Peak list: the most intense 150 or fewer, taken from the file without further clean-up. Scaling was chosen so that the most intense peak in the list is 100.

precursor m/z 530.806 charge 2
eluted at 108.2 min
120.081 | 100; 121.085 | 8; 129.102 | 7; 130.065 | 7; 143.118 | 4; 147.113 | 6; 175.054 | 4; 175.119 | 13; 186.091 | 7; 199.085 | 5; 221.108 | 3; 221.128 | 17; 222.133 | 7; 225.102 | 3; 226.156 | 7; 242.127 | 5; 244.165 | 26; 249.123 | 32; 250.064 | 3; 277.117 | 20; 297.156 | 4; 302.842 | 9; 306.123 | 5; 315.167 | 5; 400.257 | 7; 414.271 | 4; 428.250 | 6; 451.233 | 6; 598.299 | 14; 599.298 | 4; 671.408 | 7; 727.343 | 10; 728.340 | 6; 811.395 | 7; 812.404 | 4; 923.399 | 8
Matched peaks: y(1) +K at 147.113, y(2) +P at 244.165, y(4) +GL at 414.271, y(7) +SGI at 671.408, b(2) +FE at 277.117, y(1)-18 at 129.102, y(2)-18 at 226.156, a(2) at 249.123, int(SGIG) at 315.167, immonium F at 120.081, immonium F M+1 at 121.085
Proposed peptide: FELSGIGLPK
Confidence: almost certain
Modifications: none; Molecular formula: C50H81N11O14; Calculated monoisotopic mass: 1059.5964 Da; Share of listed intensity explained: 57%; Bonds covered: 5 of 9; Species: Proteus mirabilis; Neutral mass: 1059.597 Da; Peptide ends: one end was not made by the enzyme

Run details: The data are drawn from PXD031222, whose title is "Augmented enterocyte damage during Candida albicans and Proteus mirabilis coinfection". The study's record names Candida albicans and Proteus mirabilis HI4320. Sample details: strain: HI4320; medium: KBM cell culture medium; treatment: none (unconditioned medium); time: 5 h. The peptides result from digestion with trypsin. Run on Q Exactive HF.